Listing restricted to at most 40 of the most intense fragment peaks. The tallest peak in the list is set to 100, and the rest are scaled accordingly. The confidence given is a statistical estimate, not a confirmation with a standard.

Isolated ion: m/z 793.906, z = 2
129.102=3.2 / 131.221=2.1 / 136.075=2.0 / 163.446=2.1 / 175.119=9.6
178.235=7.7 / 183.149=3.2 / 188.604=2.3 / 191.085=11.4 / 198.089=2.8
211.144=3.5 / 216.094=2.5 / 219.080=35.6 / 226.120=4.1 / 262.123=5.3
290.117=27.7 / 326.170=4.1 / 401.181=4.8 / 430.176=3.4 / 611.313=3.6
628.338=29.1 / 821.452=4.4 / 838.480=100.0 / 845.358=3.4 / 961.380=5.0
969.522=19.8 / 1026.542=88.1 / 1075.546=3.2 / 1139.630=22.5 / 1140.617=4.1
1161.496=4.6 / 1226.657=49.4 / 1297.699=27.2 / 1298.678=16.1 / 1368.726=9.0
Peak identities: y1 (175.119), internal PL-CO (183.149), a2 (191.085), internal PL (211.144), b2 (219.080), b3-CH4SO (226.120), a3 (262.123), b3 (290.117), y3-NH3 (401.181), b5-H2O (430.176), y5-NH3 (611.313), y5 (628.338), y7-NH3 (821.452), y7 (838.480), y8 (969.522), y9 (1026.542), y10 (1139.630), y11 (1226.657), y12 (1297.699), y13 (1368.726)
Putative peptide: M[Oxidation]AAASLGMPLPINER (99%)
Modifications: oxidation on M1; Formula: C67H115N19O21S2; Monoisotopic mass: 1585.7956 Da; Share of listed intensity explained: 88%; Bonds covered: 9 of 14; Observed mass: 1585.797 Da; Residues the ladder does not order: M1-A2, P9-L10, P11-E14

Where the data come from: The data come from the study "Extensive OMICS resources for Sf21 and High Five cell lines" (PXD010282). Organisms in this study: Spodoptera frugiperda and Trichoplusia ni. Sample details: strain: High Five; material: cells; extract: tryptic peptides, high pH reversed-phase prefractionated; method: MaxQuant Andromeda peak list, HCD FTMS. Enzyme used for proteolysis: trypsin. Multiply charged fragments may be listed at their singly charged m/z, since the data were charge-deconvoluted.